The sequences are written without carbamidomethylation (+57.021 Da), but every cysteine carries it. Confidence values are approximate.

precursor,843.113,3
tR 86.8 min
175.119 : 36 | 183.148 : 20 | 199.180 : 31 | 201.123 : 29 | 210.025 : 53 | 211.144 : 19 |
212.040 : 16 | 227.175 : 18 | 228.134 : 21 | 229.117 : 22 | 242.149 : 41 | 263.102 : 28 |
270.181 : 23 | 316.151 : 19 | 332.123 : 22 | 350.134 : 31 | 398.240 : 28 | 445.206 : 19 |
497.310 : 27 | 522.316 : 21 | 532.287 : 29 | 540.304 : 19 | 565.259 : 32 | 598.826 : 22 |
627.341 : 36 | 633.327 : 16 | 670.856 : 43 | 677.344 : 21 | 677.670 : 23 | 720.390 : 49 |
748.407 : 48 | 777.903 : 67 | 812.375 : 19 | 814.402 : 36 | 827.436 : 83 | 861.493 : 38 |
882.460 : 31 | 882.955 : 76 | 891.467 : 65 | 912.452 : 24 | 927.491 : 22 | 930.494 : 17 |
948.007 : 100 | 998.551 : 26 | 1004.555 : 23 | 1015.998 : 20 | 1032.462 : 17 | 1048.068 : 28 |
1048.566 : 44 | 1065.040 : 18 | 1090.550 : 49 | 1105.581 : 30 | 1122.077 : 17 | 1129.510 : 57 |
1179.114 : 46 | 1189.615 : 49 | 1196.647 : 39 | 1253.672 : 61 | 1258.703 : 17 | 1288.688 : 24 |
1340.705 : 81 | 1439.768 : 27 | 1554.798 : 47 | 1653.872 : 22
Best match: AVFDSLLQVN[Deamidated]VSGPTHLNAQFLR (confidence 99%)
PTMs: deamidation on N10
Elemental formula: C114H179N31O34
Calculated mass: 2526.3231 Da
Share of listed intensity explained: 65%
Cleavages seen: 16 of 22
Source protein: Collagen alpha-5(VI) chain (COL6A5, A8TX70)
Taxon: Homo sapiens
Measured neutral mass: 2526.317 Da
Residues whose order the peaks leave open: A1-V2, P14-T15, N18-L22
Peak assignments: 175.119 [y(1)] | 748.407 [y(6)] | 861.493 [y(7)] | 998.551 [y(8)] | 1196.647 [y(10)] | 598.826 [y(10)(2+)] | 1253.672 [y(11)] | 627.341 [y(11)(2+)] | 1340.705 [y(12)] | 670.856 [y(12)(2+)] | 1439.768 [y(13)] | 720.390 [y(13)(2+)] | 1554.798 [y(14)] | 777.903 [y(14)(2+)] | 1653.872 [y(15)] | 827.436 [y(15)(2+)] | 891.467 [y(16)(2+)] | 948.007 [y(17)(2+)] | 1004.555 [y(18)(2+)] | 1048.068 [y(19)(2+)] | 1105.581 [y(20)(2+)] | 1179.114 [y(21)(2+)] | 633.327 [b(6)] | 882.460 [y(16)-18(2+)] | 882.955 [y(16)-17(2+)] | 199.180 [internal-LL-28] | 201.123 [internal-SL] | 227.175 [internal-LL] | 228.134 [internal-QV] | 242.149 [internal-LQ] | 263.102 [internal-FD] | 316.151 [internal-DSL] | 332.123 [internal-FDS-18] | 350.134 [internal-FDS] | 1048.566 [y(19)(2+) iso1]

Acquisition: The sample was obtained from Homo sapiens. Sample details: material: lung tissue; clinical group: adjacent non-malignant lung tissue; method: nanoLC-MS/MS, Q Exactive Plus, data-dependent, label-free. Proteolysis: trypsin. Tandem mass spectra were obtained by HCD.